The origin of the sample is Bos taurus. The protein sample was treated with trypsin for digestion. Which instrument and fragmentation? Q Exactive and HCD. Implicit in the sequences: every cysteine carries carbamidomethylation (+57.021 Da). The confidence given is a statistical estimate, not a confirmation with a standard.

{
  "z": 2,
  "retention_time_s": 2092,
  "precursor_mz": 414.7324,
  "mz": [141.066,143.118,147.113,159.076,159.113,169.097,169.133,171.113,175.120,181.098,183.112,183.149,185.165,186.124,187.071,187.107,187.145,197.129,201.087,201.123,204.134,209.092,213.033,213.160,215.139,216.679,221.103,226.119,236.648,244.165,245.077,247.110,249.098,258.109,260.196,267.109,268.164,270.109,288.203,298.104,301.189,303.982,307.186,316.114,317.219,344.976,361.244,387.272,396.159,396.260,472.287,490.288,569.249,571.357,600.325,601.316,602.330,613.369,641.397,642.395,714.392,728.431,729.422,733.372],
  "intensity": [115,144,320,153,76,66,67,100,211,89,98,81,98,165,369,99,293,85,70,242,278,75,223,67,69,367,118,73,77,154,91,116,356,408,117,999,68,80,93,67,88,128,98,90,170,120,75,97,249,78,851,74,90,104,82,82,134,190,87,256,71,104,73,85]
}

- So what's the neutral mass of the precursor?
  The neutral mass is 827.450 Da, from (m/z − 1.00728) × 2.

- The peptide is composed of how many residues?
  Residue count: 8.

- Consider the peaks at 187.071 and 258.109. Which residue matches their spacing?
  A gap of 71.038 fits alanine (A), residue mass 71.037.

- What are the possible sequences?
  1) GEAVPSLR: confident

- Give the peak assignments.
  175.120 is y1, 288.203 is y2, 472.287 is y4, 236.648 is y4++, 571.357 is y5, 642.395 is y6, 187.071 is b2, 258.109 is b3, 159.076 is a2, 268.164 is int(AVP)